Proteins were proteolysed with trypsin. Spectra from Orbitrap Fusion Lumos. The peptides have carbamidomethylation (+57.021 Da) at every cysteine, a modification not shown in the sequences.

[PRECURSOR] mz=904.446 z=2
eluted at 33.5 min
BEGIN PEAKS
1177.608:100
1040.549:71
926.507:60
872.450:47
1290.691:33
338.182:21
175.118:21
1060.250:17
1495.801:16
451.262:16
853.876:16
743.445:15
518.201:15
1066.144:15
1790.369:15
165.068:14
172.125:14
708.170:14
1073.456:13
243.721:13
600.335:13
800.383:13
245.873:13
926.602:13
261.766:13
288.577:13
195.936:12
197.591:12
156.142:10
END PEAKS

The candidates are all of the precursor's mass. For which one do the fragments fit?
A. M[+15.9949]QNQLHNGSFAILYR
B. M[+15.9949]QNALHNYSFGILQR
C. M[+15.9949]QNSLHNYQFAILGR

Pick A, M[+15.9949]QNQLHNGSFAILYR.

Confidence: 99%
Annotation: 175.118 is y1; 338.182 is y2; 451.262 is y3; 518.201 is b4; 872.450 is parent-CH4SO^2; 926.507 is y8; 1040.549 is y9; 1177.608 is y10; 1290.691 is y11